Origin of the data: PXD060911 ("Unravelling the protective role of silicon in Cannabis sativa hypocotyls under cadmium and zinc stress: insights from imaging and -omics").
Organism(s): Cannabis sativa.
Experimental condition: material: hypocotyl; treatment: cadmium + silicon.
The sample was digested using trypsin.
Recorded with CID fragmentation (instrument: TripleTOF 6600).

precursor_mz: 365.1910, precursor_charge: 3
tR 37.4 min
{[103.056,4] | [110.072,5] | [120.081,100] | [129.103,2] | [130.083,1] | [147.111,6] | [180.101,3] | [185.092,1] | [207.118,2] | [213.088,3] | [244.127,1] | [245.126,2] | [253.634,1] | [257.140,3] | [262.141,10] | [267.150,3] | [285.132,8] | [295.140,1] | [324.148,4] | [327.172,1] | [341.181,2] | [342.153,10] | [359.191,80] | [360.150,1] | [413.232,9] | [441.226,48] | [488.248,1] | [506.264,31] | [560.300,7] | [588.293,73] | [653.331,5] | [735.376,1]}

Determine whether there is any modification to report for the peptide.
No.

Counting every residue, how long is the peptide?
Residues: 9.

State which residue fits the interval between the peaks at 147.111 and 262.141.
The peaks are 115.030 apart, matching aspartate (D) with residue mass 115.027.

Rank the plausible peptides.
{"HFGVFFPDK": 0.99}

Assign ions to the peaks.
120.08 (Imm-F); 359.19 (y3); 588.29 (b5); 441.23 (b4); 506.26 (y4); 262.14 (y2); 342.15 (b3); 413.23 (a4); 285.13 (b2); 560.30 (a5); 147.11 (y1); 653.33 (y5); 110.07 (Imm-H); 324.15 (b3-H2O); 180.10 (y3^2+); 257.14 (a2); 213.09 (PD internal); 341.18 (y3-H2O); 129.10 (y1-H2O); 185.09 (PD-CO internal); 244.13 (y2-H2O); 253.63 (y4^2+); 327.17 (y5^2+); 488.25 (y4-H2O); 735.38 (y6-NH3)

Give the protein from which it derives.
glucan endo-1,3-beta-D-glucosidase (LOC115723486, A0AB40EB13), residues 323 to 331 (shared; other genes: 1).

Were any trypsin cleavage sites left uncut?
None present.

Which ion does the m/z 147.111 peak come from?
The ion y1 gives the peak at m/z 147.111; it corresponds to the last residue (K), charge 1+.

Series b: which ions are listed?
b2, b3, b4 and b5.